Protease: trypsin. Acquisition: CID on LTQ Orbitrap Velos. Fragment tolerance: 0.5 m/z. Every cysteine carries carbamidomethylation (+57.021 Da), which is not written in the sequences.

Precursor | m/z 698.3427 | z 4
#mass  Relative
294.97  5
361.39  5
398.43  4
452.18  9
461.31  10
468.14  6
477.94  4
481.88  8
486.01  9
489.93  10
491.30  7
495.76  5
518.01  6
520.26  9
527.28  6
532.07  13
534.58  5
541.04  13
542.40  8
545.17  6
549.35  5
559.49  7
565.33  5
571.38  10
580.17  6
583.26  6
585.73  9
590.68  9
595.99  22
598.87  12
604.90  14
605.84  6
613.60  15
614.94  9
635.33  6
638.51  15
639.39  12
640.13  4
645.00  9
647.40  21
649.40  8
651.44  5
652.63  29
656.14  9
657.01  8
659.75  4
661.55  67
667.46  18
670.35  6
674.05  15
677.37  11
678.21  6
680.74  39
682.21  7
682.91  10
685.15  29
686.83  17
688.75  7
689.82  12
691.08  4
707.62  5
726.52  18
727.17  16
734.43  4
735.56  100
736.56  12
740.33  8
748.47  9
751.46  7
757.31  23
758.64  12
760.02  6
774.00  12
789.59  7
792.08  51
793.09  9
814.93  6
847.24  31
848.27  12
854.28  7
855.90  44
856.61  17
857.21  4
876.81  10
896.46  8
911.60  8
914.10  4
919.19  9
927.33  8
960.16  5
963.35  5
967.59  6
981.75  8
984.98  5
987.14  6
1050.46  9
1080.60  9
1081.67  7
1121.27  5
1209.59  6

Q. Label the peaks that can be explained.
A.
532.07,y4
541.04,b10++
598.87,y10++
604.90,b11++
661.55,b12++
680.74,y18+++ or b13-H2O++
689.82,b13++
734.43,b7-NH3
735.56,y13++
740.33,b14++ or y7-NH3
751.46,b7
757.31,y7
792.08,y14++
855.90,y15++
1080.60,b10
1081.67,b10 isotope

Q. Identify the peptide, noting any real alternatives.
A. THLSAQIDDVQLGTDLYYPAGGHYR
Match confidence: near certain
Not ruled out: n/a

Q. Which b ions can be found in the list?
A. b7, b10, b11, b12 and b13.